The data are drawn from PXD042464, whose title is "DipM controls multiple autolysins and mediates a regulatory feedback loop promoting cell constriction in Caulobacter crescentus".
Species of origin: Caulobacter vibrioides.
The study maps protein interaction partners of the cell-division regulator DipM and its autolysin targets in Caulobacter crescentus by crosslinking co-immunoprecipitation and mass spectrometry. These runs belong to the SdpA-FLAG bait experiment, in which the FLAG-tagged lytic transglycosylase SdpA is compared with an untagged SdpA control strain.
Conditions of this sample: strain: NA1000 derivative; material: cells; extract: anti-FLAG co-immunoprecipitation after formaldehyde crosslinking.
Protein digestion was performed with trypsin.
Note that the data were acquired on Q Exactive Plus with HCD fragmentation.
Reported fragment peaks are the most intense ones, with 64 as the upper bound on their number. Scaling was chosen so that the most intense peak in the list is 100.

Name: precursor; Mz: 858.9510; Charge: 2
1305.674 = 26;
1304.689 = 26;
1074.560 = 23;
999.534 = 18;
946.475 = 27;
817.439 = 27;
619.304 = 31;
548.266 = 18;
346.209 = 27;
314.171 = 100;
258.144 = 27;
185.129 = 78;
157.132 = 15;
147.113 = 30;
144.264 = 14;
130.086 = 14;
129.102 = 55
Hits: {"LAEVTEKEVVASDAQK": "99%"}
Monoisotopic mass: 1715.8941 Da
Mass error: -3.9 ppm
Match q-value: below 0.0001
From protein: Membrane fusion protein (MFP) family protein (rsaE, A0A0H3C6E1)
Stretches of unproven order: L1-A2, V4-K7, S12-D13, A14-Q15
Matched peaks: 129.102 -> y1-H2O; 130.086 -> y1-NH3; 147.113 -> y1; 157.132 -> a2; 185.129 -> b2; 258.144 -> y2-NH3; 314.171 -> b3; 346.209 -> y3; 548.266 -> y5; 619.304 -> y6; 817.439 -> y8; 946.475 -> y9; 999.534 -> b9